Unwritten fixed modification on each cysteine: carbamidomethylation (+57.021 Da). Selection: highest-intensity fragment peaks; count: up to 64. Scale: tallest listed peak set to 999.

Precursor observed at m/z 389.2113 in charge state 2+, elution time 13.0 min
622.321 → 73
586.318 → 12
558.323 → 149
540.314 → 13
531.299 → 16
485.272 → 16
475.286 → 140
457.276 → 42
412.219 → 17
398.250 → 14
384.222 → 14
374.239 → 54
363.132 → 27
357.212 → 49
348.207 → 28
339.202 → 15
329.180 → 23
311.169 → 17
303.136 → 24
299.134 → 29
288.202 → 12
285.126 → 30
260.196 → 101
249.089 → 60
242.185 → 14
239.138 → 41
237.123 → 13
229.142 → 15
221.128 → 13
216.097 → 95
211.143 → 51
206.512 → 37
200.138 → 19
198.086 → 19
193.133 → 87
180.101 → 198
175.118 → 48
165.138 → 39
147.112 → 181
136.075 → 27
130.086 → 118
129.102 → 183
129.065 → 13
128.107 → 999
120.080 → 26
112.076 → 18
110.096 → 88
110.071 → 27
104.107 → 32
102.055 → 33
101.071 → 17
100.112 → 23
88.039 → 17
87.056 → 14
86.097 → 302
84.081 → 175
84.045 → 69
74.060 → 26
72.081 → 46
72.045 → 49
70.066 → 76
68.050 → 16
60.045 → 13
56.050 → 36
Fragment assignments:
y(1)+ +K: 147.112
y(2)+ +I: 260.196
y(5)+ +ASG: 475.286
y(6)+ +M[+15.9949]: 622.321
b(2)+ +[+42.0106]-IM[+15.9949]: 303.136
y(1)-H2O+: 129.102
y(1)-NH3+: 130.086
y(2)-H2O+: 242.185
y(5)-H2O+: 457.276
y(5)-H2O++: 229.142
y(6)-CH4SO+: 558.323
b(2)-CH4SO+: 239.138
b(2)-H2O+: 285.126
a(1)+: 128.107
parent-CH4SO++: 357.212
int. ASG-H2O: 198.086
int. ASG: 216.097
int. ASGI: 329.180
int. M[+15.9949]ASG: 363.132
Imm-S: 60.045
Imm-K-NH3: 84.081
Imm-L/I: 86.097
Best hit: [+42.0106]-IM[+15.9949]ASGIK
Confidence in the match: strong, 85%
Alternatives: something else [very weak, 15%]
Modifications: acetylation on the N-terminus and oxidation on M2 | Elemental formula: C33H60N8O11S | Calculated monoisotopic mass: 776.4102 Da | Bond coverage: 4 of 6 | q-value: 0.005 | Source protein: PR domain zinc finger protein 2 (Prdm2, A2A7B5) | Position in protein: 1266-1272 | Taxon: Mus musculus

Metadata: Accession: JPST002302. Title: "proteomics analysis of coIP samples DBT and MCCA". This sample is of Mus musculus origin. Sample conditions: genotype: wild type; treatment: anti-MCCA antibody pull-down. The proteins were cleaved with trypsin. Spectra from Q Exactive, fragmentation method HCD.